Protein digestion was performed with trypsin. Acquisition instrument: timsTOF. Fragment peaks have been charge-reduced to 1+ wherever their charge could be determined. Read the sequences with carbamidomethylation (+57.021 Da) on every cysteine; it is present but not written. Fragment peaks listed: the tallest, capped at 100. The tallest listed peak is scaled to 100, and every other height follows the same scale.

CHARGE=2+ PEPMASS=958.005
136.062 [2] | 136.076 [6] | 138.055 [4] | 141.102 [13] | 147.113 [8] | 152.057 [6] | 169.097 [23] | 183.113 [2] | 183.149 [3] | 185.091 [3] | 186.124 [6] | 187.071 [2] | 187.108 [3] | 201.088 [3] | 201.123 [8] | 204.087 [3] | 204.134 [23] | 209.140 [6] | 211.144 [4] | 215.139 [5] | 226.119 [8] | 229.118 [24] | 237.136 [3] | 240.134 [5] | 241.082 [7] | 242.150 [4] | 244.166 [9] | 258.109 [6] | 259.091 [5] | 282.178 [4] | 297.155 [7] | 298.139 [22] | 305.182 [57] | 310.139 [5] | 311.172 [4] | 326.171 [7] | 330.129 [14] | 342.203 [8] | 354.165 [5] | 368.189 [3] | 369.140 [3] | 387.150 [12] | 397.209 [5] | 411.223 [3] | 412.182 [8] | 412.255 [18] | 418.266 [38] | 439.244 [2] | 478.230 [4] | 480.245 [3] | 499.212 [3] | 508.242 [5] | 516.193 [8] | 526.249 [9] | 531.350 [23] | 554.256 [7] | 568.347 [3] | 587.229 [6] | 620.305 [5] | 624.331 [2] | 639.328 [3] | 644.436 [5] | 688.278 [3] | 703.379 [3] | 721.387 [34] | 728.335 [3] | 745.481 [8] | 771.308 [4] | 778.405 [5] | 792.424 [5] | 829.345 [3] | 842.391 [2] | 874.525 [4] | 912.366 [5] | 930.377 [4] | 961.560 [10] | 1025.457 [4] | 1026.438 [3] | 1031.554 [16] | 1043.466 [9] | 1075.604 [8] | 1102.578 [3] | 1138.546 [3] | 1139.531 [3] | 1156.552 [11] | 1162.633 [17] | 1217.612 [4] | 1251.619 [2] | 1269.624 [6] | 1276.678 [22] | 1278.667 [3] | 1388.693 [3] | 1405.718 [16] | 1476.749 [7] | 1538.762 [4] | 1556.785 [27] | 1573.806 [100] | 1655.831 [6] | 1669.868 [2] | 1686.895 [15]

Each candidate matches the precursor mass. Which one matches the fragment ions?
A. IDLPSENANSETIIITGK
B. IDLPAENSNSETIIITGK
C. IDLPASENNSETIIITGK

IDLPAENSNSETIIITGK, choice B. Number of matched b and y ions: 15 for A, 18 for B and 16 for C.

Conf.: very high, 99%
Annotated peaks:
y15: 1573.806
y3: 305.182
y4: 418.266
y15-NH3: 1556.785
b2: 229.118
PA internal: 169.097
y5: 531.350
y2: 204.134
y12: 1276.678
PAE internal: 298.139
y11: 1162.633
y13: 1405.718
y16: 1686.895
PA-CO internal: 141.102
y9: 961.560
y10: 1075.604
y1: 147.113
PAEN internal: 412.182
b3: 342.203
y7: 745.481
a2: 201.123
DLP internal: 326.171
y14: 1476.749
y2-H2O: 186.124
y15-H2O++: 778.405
y6: 644.436
TI internal: 215.139
DLPA internal: 397.209
y8: 874.525
LP internal: 211.144
y2-NH3: 187.108
LP-CO internal: 183.149
AE internal: 201.088
LPAE internal: 411.223
PAENS internal: 499.212
y13-NH3: 1388.693
y16-NH3: 1669.868